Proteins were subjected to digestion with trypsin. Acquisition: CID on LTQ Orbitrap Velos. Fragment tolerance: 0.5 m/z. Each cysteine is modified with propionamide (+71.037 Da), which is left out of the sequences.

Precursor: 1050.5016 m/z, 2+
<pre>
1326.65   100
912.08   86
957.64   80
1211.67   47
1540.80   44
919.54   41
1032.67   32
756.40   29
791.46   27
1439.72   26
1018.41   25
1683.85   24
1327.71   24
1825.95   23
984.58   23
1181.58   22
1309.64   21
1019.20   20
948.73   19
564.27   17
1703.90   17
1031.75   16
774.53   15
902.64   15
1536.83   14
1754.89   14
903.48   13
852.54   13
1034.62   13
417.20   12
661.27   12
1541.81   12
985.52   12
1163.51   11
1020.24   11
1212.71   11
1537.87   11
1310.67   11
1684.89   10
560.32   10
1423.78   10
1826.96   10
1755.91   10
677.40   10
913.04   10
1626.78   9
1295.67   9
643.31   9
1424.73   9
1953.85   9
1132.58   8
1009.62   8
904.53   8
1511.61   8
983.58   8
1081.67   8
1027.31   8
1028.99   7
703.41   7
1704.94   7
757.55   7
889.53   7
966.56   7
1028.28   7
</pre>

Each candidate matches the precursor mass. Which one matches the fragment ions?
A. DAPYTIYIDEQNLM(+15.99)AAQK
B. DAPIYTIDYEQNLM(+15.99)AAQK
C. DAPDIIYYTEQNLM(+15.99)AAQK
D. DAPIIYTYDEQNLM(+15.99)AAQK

Final answer: B, DAPIYTIDYEQNLM(+15.99)AAQK.

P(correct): 0.99
Peak annotations: 417.20 y_4 | 564.27 y_5 | 677.40 y_6 | 791.46 y_7 | 919.54 y_8 | 1211.67 y_10 | 1326.65 y_11 | 1439.72 y_12 | 1540.80 y_13 | 1703.90 y_14 | 852.54 y_14^2 | 957.64 y_16^2 | 560.32 b_5 | 661.27 b_6 | 774.53 b_7 | 889.53 b_8 | 1181.58 b_10 | 1309.64 b_11 | 1423.78 b_12 | 1536.83 b_13 | 1683.85 b_14 | 1754.89 b_15 | 1825.95 b_16 | 1953.85 b_17 | 643.31 b_6-H2O | 756.40 b_7-H2O | 1034.62 b_9-H2O | 1163.51 b_10-H2O | 757.55 b_7-H2O 13C | 1212.71 y_10 13C | 1310.67 b_11 13C | 1327.71 y_11 13C | 1424.73 b_12 13C | 1537.87 b_13 13C | 1541.81 y_13 13C | 1684.89 b_14 13C | 1704.94 y_14 13C | 1755.91 b_15 13C | 1826.96 b_16 13C